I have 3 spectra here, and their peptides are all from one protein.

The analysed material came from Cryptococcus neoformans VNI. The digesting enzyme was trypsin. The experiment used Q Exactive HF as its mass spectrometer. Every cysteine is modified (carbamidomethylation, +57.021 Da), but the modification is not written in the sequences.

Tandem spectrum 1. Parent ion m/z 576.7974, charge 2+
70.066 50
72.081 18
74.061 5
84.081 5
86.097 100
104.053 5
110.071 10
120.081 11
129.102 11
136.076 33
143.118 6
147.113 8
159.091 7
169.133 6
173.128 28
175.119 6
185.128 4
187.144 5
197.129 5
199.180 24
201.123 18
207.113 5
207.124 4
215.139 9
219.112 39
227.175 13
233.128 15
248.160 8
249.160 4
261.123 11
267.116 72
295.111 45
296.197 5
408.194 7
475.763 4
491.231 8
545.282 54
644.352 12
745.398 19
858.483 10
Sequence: YMLTVPWSR
How sure: secure
Fragment ions: 70.066: imm. P; 72.081: imm. V; 74.061: imm. T; 86.097: imm. L/I; 104.053: imm. M; 136.076: imm. Y; 159.091: imm. W; 169.133: int(VP-28); 173.128: int(TV-28); 175.119: y1; 187.144: int(LT-28); 197.129: int(VP); 201.123: int(TV); 215.139: int(LT); 267.116: a2; 295.111: b2; 408.194: b3; 491.231: b4-18; 545.282: y4; 644.352: y5; 745.398: y6; 858.483: y7

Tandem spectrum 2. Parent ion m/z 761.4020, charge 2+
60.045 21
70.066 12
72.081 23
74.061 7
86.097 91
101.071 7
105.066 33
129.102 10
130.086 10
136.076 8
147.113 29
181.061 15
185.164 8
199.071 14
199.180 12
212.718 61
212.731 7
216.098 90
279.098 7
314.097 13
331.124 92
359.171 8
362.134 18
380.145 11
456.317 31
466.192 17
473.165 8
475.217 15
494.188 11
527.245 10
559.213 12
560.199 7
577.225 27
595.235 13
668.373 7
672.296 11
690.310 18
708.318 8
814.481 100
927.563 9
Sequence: SQDYTIPFNPLVK
How sure: secure
Fragment ions: 60.045: a1; 70.066: imm. P; 72.081: imm. V; 74.061: imm. T; 86.097: imm. L/I; 101.071: imm. Q; 129.102: y1-18; 130.086: y1-17; 136.076: imm. Y; 147.113: y1; 199.071: b2-17; 216.098: b2; 279.098: int(DY); 314.097: b3-17; 331.124: b3; 359.171: int(PFN); 362.134: int(DYT-18); 380.145: int(DYT); 456.317: y4; 466.192: a4; 494.188: b4; 577.225: b5-18; 595.235: b5; 668.373: int(PFNPLV); 690.310: b6-18; 708.318: b6; 814.481: y7; 927.563: y8

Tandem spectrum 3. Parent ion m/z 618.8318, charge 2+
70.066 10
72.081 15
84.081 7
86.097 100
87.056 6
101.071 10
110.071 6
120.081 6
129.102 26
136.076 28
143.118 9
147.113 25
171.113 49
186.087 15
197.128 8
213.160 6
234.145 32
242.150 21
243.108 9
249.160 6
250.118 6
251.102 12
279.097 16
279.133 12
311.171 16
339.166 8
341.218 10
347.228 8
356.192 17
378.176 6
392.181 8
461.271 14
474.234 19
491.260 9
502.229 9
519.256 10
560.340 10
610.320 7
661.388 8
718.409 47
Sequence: LGANYGTVNISK
How sure: secure
Fragment ions: 72.081: imm. V; 84.081: imm. K-17; 86.097: imm. L/I; 87.056: imm. N; 129.102: y1-18; 136.076: imm. Y; 143.118: a2; 147.113: y1; 171.113: b2; 186.087: int(AN); 234.145: y2; 242.150: b3; 243.108: int(GAN); 339.166: b4-17; 347.228: y3; 356.192: b4; 461.271: y4; 491.260: a5; 502.229: b5-17; 519.256: b5; 560.340: y5; 610.320: parent-17^2; 661.388: y6; 718.409: y7

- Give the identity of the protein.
  Branched-chain-amino-acid transaminase (CNAG_05664, J9W4B8).

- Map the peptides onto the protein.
  YMLTVPWSR (36-44), LGANYGTVNISK (211-222), SQDYTIPFNPLVK (349-361).

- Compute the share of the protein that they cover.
  Residue count: 34 covered of 389 total (9%).